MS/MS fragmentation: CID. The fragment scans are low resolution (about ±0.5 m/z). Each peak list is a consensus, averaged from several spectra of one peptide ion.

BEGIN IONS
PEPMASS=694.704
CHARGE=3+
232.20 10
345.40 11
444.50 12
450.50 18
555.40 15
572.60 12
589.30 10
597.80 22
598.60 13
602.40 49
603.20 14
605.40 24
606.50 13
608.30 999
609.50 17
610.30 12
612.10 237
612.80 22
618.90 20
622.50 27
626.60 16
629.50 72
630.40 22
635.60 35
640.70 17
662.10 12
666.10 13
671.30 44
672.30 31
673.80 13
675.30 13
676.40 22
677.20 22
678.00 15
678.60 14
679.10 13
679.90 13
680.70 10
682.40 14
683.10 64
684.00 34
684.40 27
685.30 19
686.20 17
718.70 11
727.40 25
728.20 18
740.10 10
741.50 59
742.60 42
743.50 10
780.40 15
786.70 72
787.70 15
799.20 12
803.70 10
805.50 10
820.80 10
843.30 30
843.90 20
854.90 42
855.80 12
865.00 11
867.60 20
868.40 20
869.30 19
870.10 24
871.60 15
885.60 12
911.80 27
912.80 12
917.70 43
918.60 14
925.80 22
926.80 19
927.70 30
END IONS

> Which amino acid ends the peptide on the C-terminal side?
R, that is, arginine.

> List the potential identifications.
YPHITDKVQEEIGQVIGR
Estimated confidence: 99%

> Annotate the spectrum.
608.30  y16 3+
612.10  b16-H2O 3+ or b16-NH3 3+
629.50  y6
630.40  y6 isotope
727.40  b6
786.70  y14 2+
843.30  y15 2+
911.80  y16 2+

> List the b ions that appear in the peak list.
b6.

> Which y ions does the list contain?
y6, y14, y15 and y16.

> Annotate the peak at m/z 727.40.
The peak at m/z 727.40 belongs to b6, i.e. the first 6 residues (YPHITD), charge 1+.